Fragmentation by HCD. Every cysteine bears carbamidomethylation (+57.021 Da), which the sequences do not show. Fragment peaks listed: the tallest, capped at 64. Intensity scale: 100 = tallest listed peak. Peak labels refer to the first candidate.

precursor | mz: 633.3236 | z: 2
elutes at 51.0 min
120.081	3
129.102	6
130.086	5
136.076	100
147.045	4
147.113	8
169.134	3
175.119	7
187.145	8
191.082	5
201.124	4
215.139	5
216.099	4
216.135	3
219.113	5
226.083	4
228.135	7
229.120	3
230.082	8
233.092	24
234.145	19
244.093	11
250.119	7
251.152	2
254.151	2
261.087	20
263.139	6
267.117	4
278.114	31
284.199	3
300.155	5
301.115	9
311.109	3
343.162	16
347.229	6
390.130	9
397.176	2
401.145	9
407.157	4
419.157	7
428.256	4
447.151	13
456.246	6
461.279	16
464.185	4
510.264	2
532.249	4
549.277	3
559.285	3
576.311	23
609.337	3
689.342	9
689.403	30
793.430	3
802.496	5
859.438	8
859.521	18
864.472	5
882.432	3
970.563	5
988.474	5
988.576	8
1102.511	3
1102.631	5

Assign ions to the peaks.
y1-H2O 129.102, y1-NH3 130.086, Imm-Y 136.076, y1 147.113, int. LS 201.124, int. NE-CO 216.099, y2-H2O 216.135, int. NE-H2O 226.083, int. NL 228.135, int. ID 229.120, y2 234.145, int. NE 244.093, a2 250.119, b2-NH3 261.087, b2 278.114, int. GII 284.199, int. EGI 300.155, int. NEG 301.115, int. IDN 343.162, y3 347.229, b3-NH3 390.130, b3 407.157, b4-NH3 447.151, int. IIDN 456.246, b10-NH3 1102.511

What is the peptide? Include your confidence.
YNEGIIDNLSK [99%]

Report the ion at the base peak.
Ion Imm-Y is the peak at m/z 136.076: the immonium ion of tyrosine.

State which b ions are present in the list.
b2 and b3.